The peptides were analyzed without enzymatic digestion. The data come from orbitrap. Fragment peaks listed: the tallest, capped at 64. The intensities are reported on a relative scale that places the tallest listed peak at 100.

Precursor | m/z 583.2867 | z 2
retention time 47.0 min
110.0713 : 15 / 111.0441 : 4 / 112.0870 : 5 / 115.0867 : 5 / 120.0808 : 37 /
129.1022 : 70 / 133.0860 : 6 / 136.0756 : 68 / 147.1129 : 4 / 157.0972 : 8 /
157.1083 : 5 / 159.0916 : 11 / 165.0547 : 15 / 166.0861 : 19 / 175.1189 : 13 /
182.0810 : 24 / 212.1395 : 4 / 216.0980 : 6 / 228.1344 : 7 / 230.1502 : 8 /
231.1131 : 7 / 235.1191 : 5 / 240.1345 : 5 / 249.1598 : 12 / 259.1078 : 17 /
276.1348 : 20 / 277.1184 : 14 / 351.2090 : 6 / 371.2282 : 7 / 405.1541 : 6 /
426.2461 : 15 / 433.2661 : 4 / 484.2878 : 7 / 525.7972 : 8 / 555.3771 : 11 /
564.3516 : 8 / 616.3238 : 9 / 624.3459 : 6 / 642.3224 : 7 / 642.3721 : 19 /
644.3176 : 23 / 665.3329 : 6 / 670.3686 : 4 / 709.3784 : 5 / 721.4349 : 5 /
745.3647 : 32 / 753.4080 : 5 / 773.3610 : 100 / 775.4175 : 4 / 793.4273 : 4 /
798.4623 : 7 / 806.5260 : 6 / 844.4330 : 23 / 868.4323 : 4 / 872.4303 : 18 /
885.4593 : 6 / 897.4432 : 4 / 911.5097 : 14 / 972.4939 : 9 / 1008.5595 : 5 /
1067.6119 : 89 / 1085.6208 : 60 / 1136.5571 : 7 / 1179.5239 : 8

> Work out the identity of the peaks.
112.0870 -> imm. R-NH3; 120.0808 -> imm. F; 166.0861 -> y1; 276.1348 -> y2-H2O; 277.1184 -> y2-NH3; 616.3238 -> a5; 644.3176 -> b5; 745.3647 -> a6; 773.3610 -> b6; 844.4330 -> a7; 872.4303 -> b7

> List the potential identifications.
1) MLRNEEVQF | 0.99